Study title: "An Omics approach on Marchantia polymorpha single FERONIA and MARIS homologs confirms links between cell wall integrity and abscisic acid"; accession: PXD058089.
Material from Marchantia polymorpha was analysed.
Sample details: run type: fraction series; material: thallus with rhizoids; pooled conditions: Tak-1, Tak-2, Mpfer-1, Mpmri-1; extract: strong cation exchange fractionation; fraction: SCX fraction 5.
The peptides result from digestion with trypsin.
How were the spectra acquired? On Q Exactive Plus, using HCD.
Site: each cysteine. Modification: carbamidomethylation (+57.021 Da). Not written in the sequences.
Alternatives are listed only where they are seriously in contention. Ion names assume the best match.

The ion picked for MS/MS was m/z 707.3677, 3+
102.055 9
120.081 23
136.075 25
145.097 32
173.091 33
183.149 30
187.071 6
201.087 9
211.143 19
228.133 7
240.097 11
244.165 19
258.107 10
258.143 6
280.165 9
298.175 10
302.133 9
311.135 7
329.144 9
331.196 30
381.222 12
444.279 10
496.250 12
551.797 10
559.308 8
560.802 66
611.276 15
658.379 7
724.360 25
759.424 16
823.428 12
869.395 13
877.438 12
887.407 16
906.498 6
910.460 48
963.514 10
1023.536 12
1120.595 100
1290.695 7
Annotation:
244.17  y2 +PK
381.22  y3 +H
496.25  y4 +D
611.28  y5 +D
724.36  y6 +L
823.43  y7 +V
910.46  y8 +S
1023.54  y9 +L
1120.60  y10 +P
560.80  y10++
1290.70  y12 +GI
173.09  b2 +TA
302.13  b3 +E
887.41  b9
551.80  y10-H2O++
869.40  b9-H2O
145.10  a2
183.15  internal IP-CO
201.09  internal AE
211.14  internal IP
240.10  internal EQ-H2O
258.11  internal EQ
258.14  internal SLG
280.17  internal PLS-H2O
298.18  internal PLS
311.14  internal AEQ-H2O
329.14  internal AEQ
102.06  Imm-E
Peptide: TAEQAESLGIPLSVLDDHPK
Certainty: near certain
Next best: n/a
Theoretical neutral mass: 2119.0797 Da
Precursor mass error: +0.7 ppm
Intensity explained: 78%
Bonds covered: 13 of 19
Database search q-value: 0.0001
Measured neutral mass: 2119.081 Da
Likely interfering peptide: VQSGFTTYSGEGFTVDLPSK (3+, m/z 707.34): b2 228.13, y3 331.20, y4 444.28, y5 559.31, y6 658.38, y7 759.42, y9 963.51